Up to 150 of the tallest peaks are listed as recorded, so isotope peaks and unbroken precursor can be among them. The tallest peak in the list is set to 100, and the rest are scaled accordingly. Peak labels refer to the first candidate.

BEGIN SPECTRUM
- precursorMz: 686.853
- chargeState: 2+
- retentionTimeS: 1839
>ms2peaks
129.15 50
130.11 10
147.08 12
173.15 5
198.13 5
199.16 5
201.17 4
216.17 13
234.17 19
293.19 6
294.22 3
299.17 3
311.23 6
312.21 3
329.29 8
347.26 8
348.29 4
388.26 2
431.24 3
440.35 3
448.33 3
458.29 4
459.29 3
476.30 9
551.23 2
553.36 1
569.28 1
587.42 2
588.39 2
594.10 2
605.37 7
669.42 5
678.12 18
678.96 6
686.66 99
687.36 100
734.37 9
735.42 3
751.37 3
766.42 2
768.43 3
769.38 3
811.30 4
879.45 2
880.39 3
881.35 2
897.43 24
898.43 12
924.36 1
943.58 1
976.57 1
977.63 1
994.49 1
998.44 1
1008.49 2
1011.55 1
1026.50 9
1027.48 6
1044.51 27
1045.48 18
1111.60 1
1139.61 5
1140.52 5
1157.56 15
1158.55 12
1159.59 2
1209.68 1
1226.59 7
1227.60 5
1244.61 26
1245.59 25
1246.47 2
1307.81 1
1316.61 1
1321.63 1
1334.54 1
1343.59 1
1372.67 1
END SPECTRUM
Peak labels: 129.15 (y1-H2O); 1044.51 (y8); 1244.61 (y10); 1245.59 (y10 isotope); 897.43 (y7); 234.17 (y2); 1045.48 (y8 isotope); 678.12 (prec-H2O++); 1157.56 (y9); 216.17 (b2); 147.08 (y1); 898.43 (y7 isotope); 1158.55 (y9 isotope); 734.37 (y6); 476.30 (y4 or b4); 1026.50 (b8); 329.29 (b3); 347.26 (y3); 605.37 (y5); 1226.59 (b10); 311.23 (b3-H2O); 198.13 (b2-H2O); 1139.61 (b9); 735.42 (y6 isotope); 768.43 (b6); 448.33 (a4); 751.37 (b6-NH3); 1008.49 (b8-H2O); 587.42 (y5-H2O); 1111.60 (a9); 1209.68 (b10-NH3); 998.44 (a8)
Peptide: KSIFYEEELSK (almost certain)
Modifications: none; Theoretical neutral mass: 1371.6922 Da; Backbone bonds with an ion: 9 of 10; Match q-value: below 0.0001; Source protein: Serine/threonine-protein kinase MRCK alpha (CDC42BPA, Q5VT25); Residues: 696-706; Precursor neutral mass: 1371.691 Da; Order not shown by the fragments: none

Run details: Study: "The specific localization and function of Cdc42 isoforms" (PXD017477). Source organism: Homo sapiens. The digestion used trypsin. Fragmentation: HCD; instrument: Orbitrap Fusion. Expect fragment mass errors of up to 0.5 m/z.